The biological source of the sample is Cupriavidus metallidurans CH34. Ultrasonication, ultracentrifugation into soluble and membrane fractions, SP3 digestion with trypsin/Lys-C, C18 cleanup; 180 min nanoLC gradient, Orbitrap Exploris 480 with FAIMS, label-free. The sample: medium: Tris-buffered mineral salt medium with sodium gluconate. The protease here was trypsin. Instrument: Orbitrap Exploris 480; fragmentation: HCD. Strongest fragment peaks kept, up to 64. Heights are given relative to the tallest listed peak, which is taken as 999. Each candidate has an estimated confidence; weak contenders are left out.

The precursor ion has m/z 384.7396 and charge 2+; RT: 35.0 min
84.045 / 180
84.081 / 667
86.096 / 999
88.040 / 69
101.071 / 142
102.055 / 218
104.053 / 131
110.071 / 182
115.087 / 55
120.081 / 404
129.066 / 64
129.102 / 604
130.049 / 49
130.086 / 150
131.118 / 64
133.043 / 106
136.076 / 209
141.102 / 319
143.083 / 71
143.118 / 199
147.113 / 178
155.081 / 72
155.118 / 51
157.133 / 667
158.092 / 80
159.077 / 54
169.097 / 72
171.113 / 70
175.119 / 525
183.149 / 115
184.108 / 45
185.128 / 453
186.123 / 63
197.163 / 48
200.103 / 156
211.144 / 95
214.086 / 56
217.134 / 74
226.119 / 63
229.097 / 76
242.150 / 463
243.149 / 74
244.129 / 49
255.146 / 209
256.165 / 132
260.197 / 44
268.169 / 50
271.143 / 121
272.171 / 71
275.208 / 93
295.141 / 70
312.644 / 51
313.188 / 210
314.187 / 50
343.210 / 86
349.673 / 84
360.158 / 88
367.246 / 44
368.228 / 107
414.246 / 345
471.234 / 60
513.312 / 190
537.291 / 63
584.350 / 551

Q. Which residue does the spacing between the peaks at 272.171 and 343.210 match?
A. Gap 71.039: alanine (A), residue mass 71.037.

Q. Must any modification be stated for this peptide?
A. Negative.

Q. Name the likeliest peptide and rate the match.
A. ALAVAAPR (firm, 99%)

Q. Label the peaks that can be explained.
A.
* 175.119 = y1
* 272.171 = y2
* 343.210 = y3
* 414.246 = y4
* 513.312 = y5
* 584.350 = y6
* 185.128 = b2
* 256.165 = b3
* 158.092 = y1-NH3
* 255.146 = y2-NH3
* 157.133 = a2
* 242.150 = int(AVA)
* 313.188 = int(AVAA)
* 86.096 = immonium L/I

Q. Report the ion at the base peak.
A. It is immonium L/I at m/z 86.096: the immonium ion of leucine or isoleucine.

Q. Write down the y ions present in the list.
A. y1, y2, y3, y4, y5 and y6.